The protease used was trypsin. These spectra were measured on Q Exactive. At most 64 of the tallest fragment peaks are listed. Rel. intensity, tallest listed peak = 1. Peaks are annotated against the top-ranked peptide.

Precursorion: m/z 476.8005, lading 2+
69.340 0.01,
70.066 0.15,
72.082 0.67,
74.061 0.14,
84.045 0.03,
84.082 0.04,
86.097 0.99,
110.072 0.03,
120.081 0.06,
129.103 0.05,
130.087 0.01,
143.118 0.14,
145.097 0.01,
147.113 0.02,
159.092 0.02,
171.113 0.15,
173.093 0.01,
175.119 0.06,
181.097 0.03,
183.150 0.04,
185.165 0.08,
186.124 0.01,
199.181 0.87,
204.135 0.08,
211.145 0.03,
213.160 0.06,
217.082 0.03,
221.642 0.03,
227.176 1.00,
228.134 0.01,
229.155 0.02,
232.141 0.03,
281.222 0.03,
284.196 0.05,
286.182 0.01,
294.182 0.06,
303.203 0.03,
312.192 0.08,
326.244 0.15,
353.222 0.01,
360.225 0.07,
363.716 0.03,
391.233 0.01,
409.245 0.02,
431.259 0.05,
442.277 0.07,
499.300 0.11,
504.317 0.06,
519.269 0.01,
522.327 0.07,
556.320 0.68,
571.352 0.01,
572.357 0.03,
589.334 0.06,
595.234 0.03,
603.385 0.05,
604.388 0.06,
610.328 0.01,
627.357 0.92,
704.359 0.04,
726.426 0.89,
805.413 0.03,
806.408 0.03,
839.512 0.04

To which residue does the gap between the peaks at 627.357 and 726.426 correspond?
gap=99.069; residue=valine (V); residue mass=99.068

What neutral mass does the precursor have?
By the relation M = (m/z − 1.00728) × 2, M is 951.586 Da.

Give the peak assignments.
mz,ion
175.119,y1 +R
232.141,y2 +G
442.277,y4 +PI
499.300,y5 +G
556.320,y6 +G
627.357,y7 +A
726.426,y8 +V
363.716,y8 2+
839.512,y9 +L
227.176,b2 +LL
326.244,b3 +V
610.328,y7-NH3
199.181,a2
143.118,VA-CO internal
171.113,VA internal
183.150,PI-CO internal
185.165,LV-CO internal
211.145,PI internal
213.160,LV internal
228.134,VAG internal
284.196,LVA internal
70.066,P immonium
72.082,V immonium
86.097,L/I immonium

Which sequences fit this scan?
LLVAGGPIGR
Confidence: near certain, 99%

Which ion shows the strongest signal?
m/z 227.176 is labelled b2, which refers to the first 2 residues (LL), charge 1+.

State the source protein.
YicC family protein (F7D13_09460, A0ABX6EK42, Methylocystis rosea), residues 239 to 248.

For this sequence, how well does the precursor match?
The error is -0.1 ppm, given a calculated m/z of 476.8006.

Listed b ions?
b2 and b3.